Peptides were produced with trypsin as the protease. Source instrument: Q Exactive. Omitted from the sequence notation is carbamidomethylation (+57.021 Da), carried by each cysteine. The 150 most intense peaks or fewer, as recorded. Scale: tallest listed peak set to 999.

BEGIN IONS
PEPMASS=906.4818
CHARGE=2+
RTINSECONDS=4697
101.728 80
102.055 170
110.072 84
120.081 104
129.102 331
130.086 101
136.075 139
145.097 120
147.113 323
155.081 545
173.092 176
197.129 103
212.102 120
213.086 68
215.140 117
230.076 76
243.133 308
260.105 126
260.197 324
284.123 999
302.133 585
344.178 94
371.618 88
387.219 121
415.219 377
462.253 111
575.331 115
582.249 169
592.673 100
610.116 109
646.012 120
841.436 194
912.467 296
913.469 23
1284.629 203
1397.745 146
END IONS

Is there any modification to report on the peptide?
No, none to report.

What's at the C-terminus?
K (lysine).

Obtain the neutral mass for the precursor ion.
Using (m/z − 1.00728) × 2, the mass is 1810.949 Da.

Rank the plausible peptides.
ATELLMQIAHEISDLK - firm

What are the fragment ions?
b3-H2O = 284.123, b3 = 302.133, b2-H2O = 155.081, b4 = 415.219, y1-H2O = 129.102, y2 = 260.197, y1 = 147.113, int EL = 243.133, y8 = 912.467, y7 = 841.436, b2 = 173.092, immonium E = 102.055, y12 = 1397.745, int MQ = 260.105, a2 = 145.097, int EL-CO = 215.140, y5 = 575.331, y4 = 462.253, y1-NH3 = 130.086, int TEL = 344.178, immonium H = 110.072, y8 13C = 913.469